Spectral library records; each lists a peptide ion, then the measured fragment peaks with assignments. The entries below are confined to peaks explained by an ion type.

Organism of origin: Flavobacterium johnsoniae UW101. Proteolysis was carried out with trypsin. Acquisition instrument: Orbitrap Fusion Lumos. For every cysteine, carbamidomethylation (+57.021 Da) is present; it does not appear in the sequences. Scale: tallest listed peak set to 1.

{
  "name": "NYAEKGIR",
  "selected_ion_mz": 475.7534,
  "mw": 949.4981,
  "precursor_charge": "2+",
  "mass_to_charge": [136.075,175.118,250.117,278.112,345.224,473.319,602.355,673.396],
  "rel": [0.17,0.20,0.86,0.25,0.26,0.38,0.18,1.00],
  "ion": ["imm Y","y1","a2","b2","y3","y4","y5","y6"]
}
Match confidence: near certain

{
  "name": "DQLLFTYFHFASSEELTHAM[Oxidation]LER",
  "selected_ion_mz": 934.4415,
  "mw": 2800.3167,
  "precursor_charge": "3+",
  "mass_to_charge": [175.118,216.097,226.081,227.065,227.174,244.092,257.138,261.158,265.117,285.133,340.148,344.195,357.175,362.206,394.174,412.184,417.244,432.201,448.196,470.258,500.280,549.244,571.317,635.314,708.375,772.373,809.419,855.408,873.419,887.411,922.502,986.504,1051.545,1115.540,1180.585,1244.596,1267.619,1331.616,1354.650,1418.649,1425.686,1489.682,1572.752,1636.748,1709.809],
  "rel": [0.09,0.04,0.07,0.13,0.03,1.00,0.11,0.03,0.03,0.20,0.04,0.03,0.41,0.03,0.06,0.03,0.03,0.06,0.08,0.04,0.05,0.05,0.13,0.08,0.14,0.07,0.15,0.07,0.07,0.04,0.09,0.04,0.08,0.03,0.06,0.06,0.10,0.04,0.20,0.07,0.32,0.08,0.26,0.06,0.08],
  "ion": ["y1","a2","b2-H2O","b2-NH3","internal-LL","b2","internal-FH-CO","internal-LF","internal-TY","internal-FH","b3-NH3","internal-LFT-H2O","b3","internal-LFT","internal-FTY-H2O","internal-FTY","y3","internal-FHF","internal-YFH","b4","y4-CH4SO","internal-TYFH","y5-CH4SO","y5","y6-CH4SO","y6","y7-CH4SO","y7-H2O","y7","y15++","y8-CH4SO","y8","y9-CH4SO","y9","y10-CH4SO","y10","y11-CH4SO","y11","y12-CH4SO","y12","y13-CH4SO","y13","y14-CH4SO","y14","y15-CH4SO"]
}
Match confidence: near certain

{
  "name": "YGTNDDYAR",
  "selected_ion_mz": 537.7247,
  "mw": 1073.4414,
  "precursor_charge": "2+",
  "mass_to_charge": [136.075,158.092,159.075,175.118,193.096,216.097,221.091,229.128,246.155,322.138,409.217,447.190,524.244,639.270,736.287,753.311,854.359,893.370,911.380],
  "rel": [1.00,0.03,0.05,0.17,0.09,0.04,0.22,0.03,0.11,0.04,0.24,0.07,0.17,0.20,0.06,0.18,0.13,0.07,0.24],
  "ion": ["imm Y","y1-NH3","internal-GT","y1","a2","internal-TN","b2","y2-NH3","y2","b3","y3","y8-H2O++","y4","y5","y6-NH3","y6","y7","y8-H2O","y8"]
}
Match confidence: near certain